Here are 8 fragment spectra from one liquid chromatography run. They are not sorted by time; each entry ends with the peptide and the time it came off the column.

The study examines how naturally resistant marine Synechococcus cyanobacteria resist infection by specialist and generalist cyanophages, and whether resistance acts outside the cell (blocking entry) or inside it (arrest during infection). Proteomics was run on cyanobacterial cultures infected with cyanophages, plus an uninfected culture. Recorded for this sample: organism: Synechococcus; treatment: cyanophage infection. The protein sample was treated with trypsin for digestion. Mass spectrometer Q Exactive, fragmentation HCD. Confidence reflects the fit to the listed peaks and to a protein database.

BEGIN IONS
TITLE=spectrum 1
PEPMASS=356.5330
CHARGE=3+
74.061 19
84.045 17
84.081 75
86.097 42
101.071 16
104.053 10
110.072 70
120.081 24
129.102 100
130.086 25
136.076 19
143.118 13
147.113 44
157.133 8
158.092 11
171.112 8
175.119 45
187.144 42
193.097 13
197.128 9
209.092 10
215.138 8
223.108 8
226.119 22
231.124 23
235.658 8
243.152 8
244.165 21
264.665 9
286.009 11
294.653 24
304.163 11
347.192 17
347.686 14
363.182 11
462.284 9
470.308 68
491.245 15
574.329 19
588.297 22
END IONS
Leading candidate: TIKHPSEGAK (0.99)
Annotated peaks: y_1 = 147.113 | y_1++ = 74.061 | y_5 = 491.245 | y_6 = 588.297 | y_6++ = 294.653 | y_7++ = 363.182 | b_2 = 215.138 | y_1-H2O = 129.102 | y_1-NH3 = 130.086 | b_2-H2O = 197.128 | b_4-H2O = 462.284 | a_2 = 187.144 | Imm-E-H2O = 84.045 | Imm-K-NH3 = 84.081 | Imm-L/I = 86.097 | Imm-H = 110.072
RT: 40.4 min

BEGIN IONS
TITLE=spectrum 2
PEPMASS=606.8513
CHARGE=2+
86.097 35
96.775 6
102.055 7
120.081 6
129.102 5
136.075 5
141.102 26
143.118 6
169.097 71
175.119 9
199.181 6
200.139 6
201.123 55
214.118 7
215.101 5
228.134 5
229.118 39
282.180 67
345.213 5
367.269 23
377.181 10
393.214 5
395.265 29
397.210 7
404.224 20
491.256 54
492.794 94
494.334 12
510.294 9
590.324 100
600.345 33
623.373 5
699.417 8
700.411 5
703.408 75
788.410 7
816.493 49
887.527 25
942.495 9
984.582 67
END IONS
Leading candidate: VEPALIVSGATR (0.99)
Annotated peaks: y_1 = 175.119 | y_4 = 404.224 | y_5 = 491.256 | y_6 = 590.324 | y_7 = 703.408 | y_8 = 816.493 | y_9 = 887.527 | y_10 = 984.582 | y_10++ = 492.794 | b_2 = 229.118 | b_4 = 397.210 | b_5 = 510.294 | b_6 = 623.373 | a_2 = 201.123 | int(PA-CO) = 141.102 | int(PA) = 169.097 | int(PAL) = 282.180 | int(PALI) = 395.265 | int(PALIV) = 494.334 | Imm-L/I = 86.097 | Imm-E = 102.055
RT: 125.1 min

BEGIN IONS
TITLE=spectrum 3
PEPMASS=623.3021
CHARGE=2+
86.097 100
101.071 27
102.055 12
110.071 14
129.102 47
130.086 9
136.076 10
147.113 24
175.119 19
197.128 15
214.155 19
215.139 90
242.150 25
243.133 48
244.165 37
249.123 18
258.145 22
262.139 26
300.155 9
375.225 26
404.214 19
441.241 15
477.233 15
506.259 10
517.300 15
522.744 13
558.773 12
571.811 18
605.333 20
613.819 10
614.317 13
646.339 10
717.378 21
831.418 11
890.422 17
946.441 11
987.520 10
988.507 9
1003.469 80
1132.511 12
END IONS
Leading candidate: LEGN[Deamidated]NAELGAEK (0.95)
Annotated peaks: y_1 = 147.113 | y_4 = 404.214 | y_5 = 517.300 | y_6 = 646.339 | y_7 = 717.378 | y_8 = 831.418 | y_9 = 946.441 | y_10 = 1003.469 | y_11 = 1132.511 | b_2 = 243.133 | b_3 = 300.155 | y_1-H2O = 129.102 | y_1-NH3 = 130.086 | y_2-H2O = 258.145 | a_2 = 215.139 | int(LGA) = 242.150 | Imm-L/I = 86.097 | Imm-E = 102.055
RT: 74.6 min

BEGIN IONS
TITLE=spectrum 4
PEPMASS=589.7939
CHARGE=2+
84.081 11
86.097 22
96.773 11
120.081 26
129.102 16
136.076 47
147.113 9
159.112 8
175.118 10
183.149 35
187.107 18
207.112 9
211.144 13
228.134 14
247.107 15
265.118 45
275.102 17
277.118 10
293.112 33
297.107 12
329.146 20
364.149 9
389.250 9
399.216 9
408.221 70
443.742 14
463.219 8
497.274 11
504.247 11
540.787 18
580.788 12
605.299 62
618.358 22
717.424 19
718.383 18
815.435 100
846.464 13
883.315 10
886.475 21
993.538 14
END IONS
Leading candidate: EYAPITQNSR (0.99)
Annotated peaks: y_1 = 175.118 | y_4 = 504.247 | y_5 = 605.299 | y_6 = 718.383 | y_7 = 815.435 | y_7++ = 408.221 | y_8 = 886.475 | y_8++ = 443.742 | b_2 = 293.112 | b_3 = 364.149 | y_7-H2O++ = 399.216 | b_2-H2O = 275.102 | a_2 = 265.118 | precursor-H2O++ = 580.788 | int(PI-CO) = 183.149 | int(PI) = 211.144 | Imm-L/I = 86.097 | Imm-Y = 136.076
RT: 74.9 min

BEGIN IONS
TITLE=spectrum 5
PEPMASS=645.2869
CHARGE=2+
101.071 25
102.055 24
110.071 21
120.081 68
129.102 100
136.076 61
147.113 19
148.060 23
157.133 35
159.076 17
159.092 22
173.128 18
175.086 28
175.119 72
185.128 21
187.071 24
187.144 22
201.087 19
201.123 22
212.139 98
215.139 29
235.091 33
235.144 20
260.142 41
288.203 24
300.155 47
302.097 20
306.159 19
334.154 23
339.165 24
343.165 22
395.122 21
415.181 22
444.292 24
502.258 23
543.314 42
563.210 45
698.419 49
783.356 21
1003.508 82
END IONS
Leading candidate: DALAELNPAC[Carbamidomethyl]SE (0.99)
Annotated peaks: y_1 = 148.060 | y_2 = 235.091 | y_3 = 395.122 | y_5 = 563.210 | b_2 = 187.071 | b_3 = 300.155 | a_2 = 159.076 | Imm-E = 102.055
RT: 148.0 min

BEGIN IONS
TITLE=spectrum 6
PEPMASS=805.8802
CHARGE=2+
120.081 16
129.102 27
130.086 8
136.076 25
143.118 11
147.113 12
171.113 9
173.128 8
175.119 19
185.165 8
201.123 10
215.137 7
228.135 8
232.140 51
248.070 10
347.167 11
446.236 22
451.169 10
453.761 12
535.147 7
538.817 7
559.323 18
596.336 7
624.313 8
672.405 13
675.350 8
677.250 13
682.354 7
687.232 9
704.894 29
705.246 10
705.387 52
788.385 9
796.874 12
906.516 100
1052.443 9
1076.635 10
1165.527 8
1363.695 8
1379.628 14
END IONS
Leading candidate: SC[Carbamidomethyl]GDDGLPHLIVDGR (0.99)
Annotated peaks: y_1 = 175.119 | y_2 = 232.140 | y_3 = 347.167 | y_4 = 446.236 | y_5 = 559.323 | y_6 = 672.405 | y_8 = 906.516 | y_8++ = 453.761 | y_10++ = 538.817 | y_13 = 1363.695 | y_13++ = 682.354 | b_2 = 248.070 | b_5 = 535.147 | b_7 = 705.246 | b_10 = 1052.443 | b_11 = 1165.527 | b_13 = 1379.628 | precursor-H2O++ = 796.874 | int(GL-CO) = 143.118 | int(GL) = 171.113
RT: 141.1 min

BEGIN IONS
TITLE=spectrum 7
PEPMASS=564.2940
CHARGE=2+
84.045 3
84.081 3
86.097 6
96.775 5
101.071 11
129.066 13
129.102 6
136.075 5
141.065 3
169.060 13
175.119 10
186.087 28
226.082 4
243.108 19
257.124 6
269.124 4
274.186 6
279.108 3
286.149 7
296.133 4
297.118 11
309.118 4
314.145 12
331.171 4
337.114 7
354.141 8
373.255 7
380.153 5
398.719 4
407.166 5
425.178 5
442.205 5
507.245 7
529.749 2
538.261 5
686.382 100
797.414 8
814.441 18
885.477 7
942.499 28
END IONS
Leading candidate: GQGAQPTDVVR (0.99)
Annotated peaks: y_1 = 175.119 | y_2 = 274.186 | y_3 = 373.255 | y_6 = 686.382 | y_7 = 814.441 | y_8 = 885.477 | y_9 = 942.499 | b_2 = 186.087 | b_3 = 243.108 | b_4 = 314.145 | b_5 = 442.205 | y_7-NH3 = 797.414 | y_7-H2O++ = 398.719 | b_2-NH3 = 169.060 | b_3-NH3 = 226.082 | b_4-H2O = 296.133 | b_4-NH3 = 297.118 | b_5-NH3 = 425.178 | a_4 = 286.149 | int(GA) = 129.066 | int(QGA) = 257.124 | Imm-Q-NH3 = 84.045 | Imm-Q = 101.071
RT: 63.8 min

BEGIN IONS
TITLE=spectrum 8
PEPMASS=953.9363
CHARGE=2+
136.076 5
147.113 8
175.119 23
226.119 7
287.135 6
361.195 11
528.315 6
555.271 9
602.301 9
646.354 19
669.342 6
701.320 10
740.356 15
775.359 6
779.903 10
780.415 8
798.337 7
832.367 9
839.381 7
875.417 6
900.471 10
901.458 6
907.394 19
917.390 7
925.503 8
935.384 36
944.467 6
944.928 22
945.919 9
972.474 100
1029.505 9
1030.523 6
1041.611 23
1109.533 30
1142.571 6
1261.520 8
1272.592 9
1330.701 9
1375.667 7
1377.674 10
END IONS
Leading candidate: GSVFDEYHPNDSAALER (0.99)
Annotated peaks: y_1 = 175.119 | y_6 = 646.354 | y_8 = 875.417 | y_9 = 972.474 | y_10 = 1109.533 | y_10++ = 555.271 | y_11 = 1272.592 | y_12++ = 701.320 | y_14++ = 832.367 | b_7 = 798.337 | b_8 = 935.384 | b_11 = 1261.520 | y_2-NH3 = 287.135 | b_3-H2O = 226.119 | b_8-H2O = 917.390 | a_8 = 907.394 | precursor-H2O++ = 944.928 | Imm-Y = 136.076
RT: 132.5 min